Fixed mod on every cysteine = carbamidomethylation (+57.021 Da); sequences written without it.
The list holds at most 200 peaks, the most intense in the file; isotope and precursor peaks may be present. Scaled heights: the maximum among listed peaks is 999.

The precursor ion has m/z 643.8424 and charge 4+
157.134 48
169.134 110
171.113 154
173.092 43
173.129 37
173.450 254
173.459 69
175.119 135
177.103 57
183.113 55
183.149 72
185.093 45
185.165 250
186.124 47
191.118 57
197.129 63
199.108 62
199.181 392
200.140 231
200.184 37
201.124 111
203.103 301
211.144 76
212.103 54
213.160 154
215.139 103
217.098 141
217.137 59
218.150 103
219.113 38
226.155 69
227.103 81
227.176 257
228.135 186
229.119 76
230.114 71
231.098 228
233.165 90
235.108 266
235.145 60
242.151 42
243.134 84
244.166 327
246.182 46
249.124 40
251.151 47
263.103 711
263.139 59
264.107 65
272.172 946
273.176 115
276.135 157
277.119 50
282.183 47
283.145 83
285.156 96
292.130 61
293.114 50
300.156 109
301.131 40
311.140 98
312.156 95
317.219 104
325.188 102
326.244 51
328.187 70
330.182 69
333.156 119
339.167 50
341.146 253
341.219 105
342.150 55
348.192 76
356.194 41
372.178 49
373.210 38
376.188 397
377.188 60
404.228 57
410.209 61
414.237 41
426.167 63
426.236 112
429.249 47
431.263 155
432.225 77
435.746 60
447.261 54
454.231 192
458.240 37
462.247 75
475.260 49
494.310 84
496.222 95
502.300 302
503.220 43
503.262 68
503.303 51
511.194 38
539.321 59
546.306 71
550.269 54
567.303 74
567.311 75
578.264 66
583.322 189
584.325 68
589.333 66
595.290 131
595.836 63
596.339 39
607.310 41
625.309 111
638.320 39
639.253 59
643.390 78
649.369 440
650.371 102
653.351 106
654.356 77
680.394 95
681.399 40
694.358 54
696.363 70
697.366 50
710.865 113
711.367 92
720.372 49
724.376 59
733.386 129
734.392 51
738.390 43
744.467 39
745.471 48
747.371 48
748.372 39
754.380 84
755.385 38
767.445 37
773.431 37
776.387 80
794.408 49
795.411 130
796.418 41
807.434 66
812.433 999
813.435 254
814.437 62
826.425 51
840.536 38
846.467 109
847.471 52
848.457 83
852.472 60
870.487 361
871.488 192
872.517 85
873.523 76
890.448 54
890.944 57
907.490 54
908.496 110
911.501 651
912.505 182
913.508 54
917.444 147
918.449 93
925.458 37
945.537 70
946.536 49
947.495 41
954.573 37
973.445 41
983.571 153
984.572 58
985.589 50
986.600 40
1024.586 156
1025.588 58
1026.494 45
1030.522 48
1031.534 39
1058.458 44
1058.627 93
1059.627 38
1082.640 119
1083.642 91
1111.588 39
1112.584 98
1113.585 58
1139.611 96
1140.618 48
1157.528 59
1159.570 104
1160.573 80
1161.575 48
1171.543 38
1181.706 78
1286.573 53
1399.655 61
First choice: ILPENIIEVMDN(deam)GRGIPTDIHPK
Est. probability: 0.90
Modifications: deamidation on N12 | Theoretical neutral mass: 2571.3367 Da | Precursor error: +1.5 ppm | Bond coverage: 12 of 22 | From protein: DNA gyrase subunit B (gyrB, D5RE78) | Protein positions: 64-86 | Taxon: Fusobacterium nucleatum | Neutral mass: 2571.340 Da
Identified fragments: 191.118 -> y3 2+, 199.181 -> a2, 200.184 -> a2 13C, 226.155 -> y2-H2O, 227.176 -> b2, 244.166 -> y2, 494.310 -> y4, 539.321 -> a5, 567.311 -> b5, 595.836 -> y11 2+, 596.339 -> y11 2+ 13C, 653.351 -> y12 2+, 680.394 -> b6, 681.399 -> b6 13C, 710.865 -> y13 2+, 711.367 -> y13 2+ 13C, 776.387 -> y14 2+, 807.434 -> y7, 890.448 -> y16 2+, 890.944 -> y16 2+ 13C

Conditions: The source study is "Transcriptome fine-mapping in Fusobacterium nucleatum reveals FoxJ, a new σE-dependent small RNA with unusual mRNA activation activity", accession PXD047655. The sample is from Fusobacterium nucleatum subsp. nucleatum ATCC 23726. Recorded for this sample: strain: ATCC 23726; material: cells; genome: NZ_CP028109.1. Peptides were generated by digestion with trypsin. Peptides were fragmented with HCD and the spectra were recorded on Orbitrap Fusion.